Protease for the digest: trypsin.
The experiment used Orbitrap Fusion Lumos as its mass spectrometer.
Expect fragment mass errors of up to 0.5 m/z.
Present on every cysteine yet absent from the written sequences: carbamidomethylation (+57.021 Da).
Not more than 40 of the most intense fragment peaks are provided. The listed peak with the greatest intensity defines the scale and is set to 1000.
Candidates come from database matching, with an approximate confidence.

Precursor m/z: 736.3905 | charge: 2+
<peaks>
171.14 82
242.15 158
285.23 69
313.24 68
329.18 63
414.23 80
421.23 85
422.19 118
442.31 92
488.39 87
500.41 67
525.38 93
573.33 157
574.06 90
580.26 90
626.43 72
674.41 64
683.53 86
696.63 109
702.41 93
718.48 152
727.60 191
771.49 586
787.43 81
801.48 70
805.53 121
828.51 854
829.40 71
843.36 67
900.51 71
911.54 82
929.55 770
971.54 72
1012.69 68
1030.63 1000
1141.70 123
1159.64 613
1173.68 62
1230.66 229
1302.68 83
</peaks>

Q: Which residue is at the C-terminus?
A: Residue: arginine (R).

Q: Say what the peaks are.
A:
1030.63,y10+
828.51,y8+
929.55,y9+
1159.64,y11+
771.49,y7+
1230.66,y12+
727.60,p-H2O++
242.15,b3+
1141.70,y11-H2O+
525.38,b6-H2O+
442.31,b5+
580.26,y11++
488.39,y4+
683.53,b8-H2O+
911.54,y9-H2O+
171.14,b2+
414.23,a5+
626.43,b7-H2O+
829.40,y8+ M+1
285.23,a4+
313.24,b4+
1012.69,y10-H2O+
674.41,y6+

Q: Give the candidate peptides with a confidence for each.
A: LGAAETTGPGEVLTR - secure

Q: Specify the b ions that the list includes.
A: b2, b3, b4 and b5.

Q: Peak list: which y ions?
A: y4, y6, y7, y8, y9, y10, y11 and y12.

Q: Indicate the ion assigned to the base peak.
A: m/z 1030.63, ion y10+, the last 10 residues (TTGPGEVLTR), charge 1+.